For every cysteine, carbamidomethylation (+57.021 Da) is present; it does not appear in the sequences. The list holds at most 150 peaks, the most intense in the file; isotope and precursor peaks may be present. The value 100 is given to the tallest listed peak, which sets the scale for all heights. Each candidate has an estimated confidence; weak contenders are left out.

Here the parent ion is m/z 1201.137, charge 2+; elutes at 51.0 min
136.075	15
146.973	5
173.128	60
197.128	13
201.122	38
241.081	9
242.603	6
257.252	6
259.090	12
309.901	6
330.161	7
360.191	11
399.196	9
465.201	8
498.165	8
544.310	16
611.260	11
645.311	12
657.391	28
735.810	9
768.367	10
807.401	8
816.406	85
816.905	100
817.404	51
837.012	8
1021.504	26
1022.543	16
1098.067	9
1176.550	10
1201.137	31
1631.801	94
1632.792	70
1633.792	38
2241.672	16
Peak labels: imm. Y = 136.08, b2+ = 197.13, b3+ = 360.19, y3+ = 399.20, b5+ = 544.31, b6+ = 657.39, y15-H2O++ = 807.40, y15++ = 816.41, y15++ M+1 = 816.91, y15++ M+2 = 817.40, prec++ = 1201.14, y15+ = 1631.80, y15+ M+1 = 1632.79, y15+ M+2 = 1633.79
Match: PVYLALLPPDATEPQGQLVHDK [very likely]
Mods: none; Chemical formula: C110H173N27O33; Share of listed intensity explained: 66%; Order not shown by the fragments: P1-V2, L4-A5, P8-V19, H20-K22

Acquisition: The sample is from Homo sapiens. Fragmentation by HCD.